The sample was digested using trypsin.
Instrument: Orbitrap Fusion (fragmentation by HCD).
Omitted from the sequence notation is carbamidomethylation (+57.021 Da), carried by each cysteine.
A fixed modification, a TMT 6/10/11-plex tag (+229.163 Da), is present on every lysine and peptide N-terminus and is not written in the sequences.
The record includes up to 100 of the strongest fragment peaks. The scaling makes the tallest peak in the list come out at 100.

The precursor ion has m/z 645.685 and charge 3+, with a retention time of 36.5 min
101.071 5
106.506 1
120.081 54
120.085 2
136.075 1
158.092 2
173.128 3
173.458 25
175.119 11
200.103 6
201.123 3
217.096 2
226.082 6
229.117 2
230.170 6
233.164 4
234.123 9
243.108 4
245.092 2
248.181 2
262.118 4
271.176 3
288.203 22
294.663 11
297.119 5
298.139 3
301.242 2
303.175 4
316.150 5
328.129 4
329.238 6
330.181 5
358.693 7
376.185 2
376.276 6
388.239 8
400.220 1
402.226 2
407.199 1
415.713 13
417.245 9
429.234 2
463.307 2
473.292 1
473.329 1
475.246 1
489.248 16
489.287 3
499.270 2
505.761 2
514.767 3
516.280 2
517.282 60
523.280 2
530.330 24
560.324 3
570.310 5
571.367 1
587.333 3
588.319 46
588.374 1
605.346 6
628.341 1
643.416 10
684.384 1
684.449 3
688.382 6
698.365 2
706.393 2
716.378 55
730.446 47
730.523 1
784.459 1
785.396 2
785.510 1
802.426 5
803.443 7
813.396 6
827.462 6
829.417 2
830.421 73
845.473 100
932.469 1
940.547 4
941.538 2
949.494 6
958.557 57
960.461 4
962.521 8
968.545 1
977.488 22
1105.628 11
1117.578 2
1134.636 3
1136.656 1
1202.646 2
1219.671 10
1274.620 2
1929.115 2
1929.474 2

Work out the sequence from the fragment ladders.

Converting the precursor at m/z 645.685 (3+) to neutral mass gives 1934.033 Da.

y-ion ladder, read starting at the C-terminus, from H2O plus a proton (19.018):
y1 175.119: +156.101 = R
y2 288.203: +113.084 = L/I
y3 417.245: +129.042 = E
y4 530.330: +113.085 = L/I
y5 643.416: +113.086 = L/I
y6 730.446: +87.030 = S
y7 845.473: +115.027 = D
y8 958.557: +113.084 = L/I
y9 1105.628: +147.071 = F
y10 1219.671: +114.043 = N
Difference between MH+ and the last y ion: 715.37 = residues left unassigned

b ions: N-terminus first, starting mass one proton (1.007):
b2 388.239: +387.232 = a mass that would fit A + S, or G + T, after taking off the terminal +229.16
b3 517.282: +129.043 = E
b4 588.319: +71.037 = A
b5 716.378: +128.059 = Q
b6 830.421: +114.043 = N
b7 977.488: +147.067 = F

Sequence with mass gaps: (387.232 Da)EAQNFLDSLLELR. L stands for leucine or isoleucine, which have the same mass.

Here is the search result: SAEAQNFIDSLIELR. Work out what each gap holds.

387.232 = [TMT6plex]-SA (calculated 387.232)
Whole peptide: calculated 1934.031 Da, measured 1934.033.

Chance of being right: 99%
Fragment ions: 101.071 is imm(Q); 120.081 is imm(F); 158.092 is y1-NH3; 173.128 is internal SL-CO; 175.119 is y1; 200.103 is internal AQ; 201.123 is internal SL; 229.117 is internal ID; 230.170 is tag ion; 234.123 is internal NF-CO; 243.108 is internal QN; 262.118 is internal NF; 271.176 is y2-NH3; 288.203 is y2; 298.139 is internal IDS-H2O; 316.150 is internal IDS; 376.185 is internal FID; 388.239 is b2; 400.220 is y3-NH3; 417.245 is y3; 429.234 is internal IDSL; 489.287 is a3; 499.270 is b3-H2O; 517.282 is b3; 530.330 is y4; 560.324 is a4; 570.310 is b4-H2O; 588.319 is b4; 643.416 is y5; 688.382 is a5; 698.365 is b5-H2O; 716.378 is b5; 730.446 is y6; 802.426 is a6; 813.396 is b6-NH3; 827.462 is y7-H2O; 830.421 is b6; 845.473 is y7; 940.547 is y8-H2O; 941.538 is y8-NH3; 949.494 is a7; 958.557 is y8; 960.461 is b7-NH3; 977.488 is b7; 1105.628 is y9; 1202.646 is y10-NH3; 1219.671 is y10; 1274.620 is b10-H2O